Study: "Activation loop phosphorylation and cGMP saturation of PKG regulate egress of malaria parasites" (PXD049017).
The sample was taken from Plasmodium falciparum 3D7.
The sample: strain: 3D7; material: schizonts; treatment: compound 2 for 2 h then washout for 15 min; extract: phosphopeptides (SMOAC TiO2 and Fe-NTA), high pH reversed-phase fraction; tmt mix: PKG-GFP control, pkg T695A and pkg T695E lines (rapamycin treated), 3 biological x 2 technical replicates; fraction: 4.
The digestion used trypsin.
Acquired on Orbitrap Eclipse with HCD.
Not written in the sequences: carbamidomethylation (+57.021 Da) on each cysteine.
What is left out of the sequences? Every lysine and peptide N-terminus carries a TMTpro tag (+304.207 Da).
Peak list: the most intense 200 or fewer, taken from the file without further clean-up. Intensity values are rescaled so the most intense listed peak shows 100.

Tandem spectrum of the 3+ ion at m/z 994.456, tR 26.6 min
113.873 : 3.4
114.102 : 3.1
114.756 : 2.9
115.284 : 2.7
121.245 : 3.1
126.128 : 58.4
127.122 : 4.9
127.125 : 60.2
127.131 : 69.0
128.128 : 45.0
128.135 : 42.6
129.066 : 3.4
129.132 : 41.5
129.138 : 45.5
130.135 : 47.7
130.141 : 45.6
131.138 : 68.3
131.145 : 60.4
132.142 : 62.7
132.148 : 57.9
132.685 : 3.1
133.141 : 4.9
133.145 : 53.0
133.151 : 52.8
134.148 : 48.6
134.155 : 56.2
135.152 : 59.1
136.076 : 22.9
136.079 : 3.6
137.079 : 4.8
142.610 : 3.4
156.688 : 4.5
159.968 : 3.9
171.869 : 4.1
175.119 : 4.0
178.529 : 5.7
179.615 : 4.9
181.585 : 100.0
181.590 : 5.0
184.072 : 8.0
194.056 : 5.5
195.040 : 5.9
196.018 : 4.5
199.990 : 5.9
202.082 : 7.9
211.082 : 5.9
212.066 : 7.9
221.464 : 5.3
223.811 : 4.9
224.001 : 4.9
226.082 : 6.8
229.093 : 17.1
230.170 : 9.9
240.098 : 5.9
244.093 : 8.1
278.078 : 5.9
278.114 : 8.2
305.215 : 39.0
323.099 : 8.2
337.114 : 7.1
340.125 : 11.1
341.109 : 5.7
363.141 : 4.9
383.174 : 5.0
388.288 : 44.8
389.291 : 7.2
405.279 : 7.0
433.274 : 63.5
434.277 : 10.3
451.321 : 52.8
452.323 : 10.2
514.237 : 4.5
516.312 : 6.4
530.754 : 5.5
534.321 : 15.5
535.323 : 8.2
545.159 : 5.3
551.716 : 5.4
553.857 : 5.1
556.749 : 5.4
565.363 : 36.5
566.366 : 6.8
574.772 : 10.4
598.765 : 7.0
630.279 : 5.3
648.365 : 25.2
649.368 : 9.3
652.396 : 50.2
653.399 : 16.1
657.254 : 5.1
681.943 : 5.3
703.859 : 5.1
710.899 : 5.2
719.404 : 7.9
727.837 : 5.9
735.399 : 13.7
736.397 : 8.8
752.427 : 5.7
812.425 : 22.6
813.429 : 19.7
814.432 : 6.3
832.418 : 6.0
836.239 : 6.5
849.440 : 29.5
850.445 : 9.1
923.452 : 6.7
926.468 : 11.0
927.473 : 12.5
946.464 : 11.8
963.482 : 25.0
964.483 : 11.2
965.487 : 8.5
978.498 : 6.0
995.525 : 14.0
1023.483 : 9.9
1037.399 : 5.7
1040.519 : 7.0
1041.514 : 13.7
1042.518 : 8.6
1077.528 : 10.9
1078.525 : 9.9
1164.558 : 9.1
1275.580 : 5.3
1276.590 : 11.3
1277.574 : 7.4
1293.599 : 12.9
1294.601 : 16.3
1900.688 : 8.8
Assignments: 127.13: reporter ion; 131.14: reporter ion; 433.27: b1; 132.14: reporter ion; 131.15: reporter ion; 127.13: reporter ion; 135.15: reporter ion; 126.13: reporter ion; 132.15: reporter ion; 134.16: reporter ion; 133.15: reporter ion; 451.32: y1; 133.15: reporter ion; 652.40: y3; 134.15: reporter ion; 130.14: reporter ion; 130.14: reporter ion; 129.14: reporter ion; 128.13: reporter ion; 128.14: reporter ion; 129.13: reporter ion; 305.22: whole tag; 565.36: y2; 849.44: b5; 648.37: b3; 963.48: b6; 136.08: Y immonium; 812.43: y4; 813.43: y4 13C; 229.09: internal NN; 1294.60: b9 13C; 653.40: y3 13C; 534.32: b2; 735.40: b4; 1293.60: b9; 927.47: y5 13C; 946.46: b6-17; 964.48: b6 13C; 926.47: y5; 1077.53: b7; 434.28: b1 13C; 452.32: y1 13C; 1078.53: b7 13C; 1023.48: y6-17; 649.37: b3 13C; 850.45: b5 13C; 1164.56: b8; 736.40: b4 13C; 965.49: b6 13C2; 535.32: b2 13C; 278.11: internal YN; 244.09: internal NE; 184.07: internal NS-18; 202.08: internal NS; 1040.52: y6; 405.28: a1; 566.37: y2 13C; 226.08: internal NE-18; 516.31: b2-18; 814.43: y4 13C2; 832.42: b5-17; 1275.58: b9-18; 127.12: reporter ion; 133.14: reporter ion; 137.08: Y immonium 13C
Best match: QTNSNNNSEYNNEQNNCSNK
Chance of being right: 99%
Lower-ranked matches: none in contention
Chemical formula: C105[13C]14H187N35[15N]4O48S
Protein: Iron-sulfur cluster assembly protein SufD (SufD, Q8IIW9)
Location: 1118-1137
Species: Plasmodium falciparum
Order taken from the database: Y10-Q14